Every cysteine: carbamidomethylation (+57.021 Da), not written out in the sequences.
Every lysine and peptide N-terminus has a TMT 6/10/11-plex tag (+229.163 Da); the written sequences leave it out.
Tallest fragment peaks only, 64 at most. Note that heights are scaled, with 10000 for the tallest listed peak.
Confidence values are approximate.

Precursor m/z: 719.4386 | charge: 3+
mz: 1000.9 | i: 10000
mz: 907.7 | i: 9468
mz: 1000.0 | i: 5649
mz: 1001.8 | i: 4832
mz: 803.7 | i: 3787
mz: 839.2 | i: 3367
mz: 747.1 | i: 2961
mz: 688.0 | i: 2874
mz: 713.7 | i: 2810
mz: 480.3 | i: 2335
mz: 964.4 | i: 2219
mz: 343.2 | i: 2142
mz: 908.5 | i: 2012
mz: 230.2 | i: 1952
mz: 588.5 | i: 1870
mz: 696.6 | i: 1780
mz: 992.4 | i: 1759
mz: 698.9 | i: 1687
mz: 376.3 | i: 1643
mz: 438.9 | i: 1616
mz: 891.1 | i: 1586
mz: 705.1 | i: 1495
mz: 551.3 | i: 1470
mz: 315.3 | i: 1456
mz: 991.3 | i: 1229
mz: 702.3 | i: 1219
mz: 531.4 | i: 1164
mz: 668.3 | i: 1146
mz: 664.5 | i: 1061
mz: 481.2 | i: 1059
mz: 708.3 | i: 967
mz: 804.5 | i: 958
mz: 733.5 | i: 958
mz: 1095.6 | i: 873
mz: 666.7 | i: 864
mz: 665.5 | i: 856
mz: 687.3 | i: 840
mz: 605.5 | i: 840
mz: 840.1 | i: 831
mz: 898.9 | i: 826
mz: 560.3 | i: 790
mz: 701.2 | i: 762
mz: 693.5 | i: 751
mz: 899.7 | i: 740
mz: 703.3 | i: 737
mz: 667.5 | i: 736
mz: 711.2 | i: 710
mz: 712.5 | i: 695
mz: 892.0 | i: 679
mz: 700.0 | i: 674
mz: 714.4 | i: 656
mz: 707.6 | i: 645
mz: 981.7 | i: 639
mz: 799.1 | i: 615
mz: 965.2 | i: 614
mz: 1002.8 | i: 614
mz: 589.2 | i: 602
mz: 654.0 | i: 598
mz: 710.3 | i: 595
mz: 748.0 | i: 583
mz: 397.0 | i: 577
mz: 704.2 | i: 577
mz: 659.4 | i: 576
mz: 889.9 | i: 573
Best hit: IHALTSENTNLKK, probability 99%
PTMs: only the fixed ones; Chemical formula: C87[13C]12H169N22[15N]3O27; Calculated monoisotopic mass: 2155.2933 Da; Cleavages seen: 9 of 12; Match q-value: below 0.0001; Precursor neutral mass: 2155.294 Da
Ion assignments: y12++ at 907.7, y10++ at 803.7, y11++ at 839.2, y9++ at 747.1, precursor-H2O+++ at 713.7, b2 at 480.3, b1 at 343.2, y6++ at 588.5, y8++ at 696.6, y1 at 376.3, b12++ at 891.1, b3 at 551.3, a1 at 315.3, y5++ at 531.4, b4 at 664.5, y2 at 733.5, b8 at 1095.6, y12+++ at 605.5, b11++ at 712.5, b7 at 981.7

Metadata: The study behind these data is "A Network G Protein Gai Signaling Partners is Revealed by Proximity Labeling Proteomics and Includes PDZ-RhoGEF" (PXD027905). Material from Homo sapiens was analysed. Peptides were produced with trypsin as the protease. For these measurements the instrument was Orbitrap Fusion and fragmentation was done by CID. Fragment masses are of low resolution, good to about 0.5 m/z.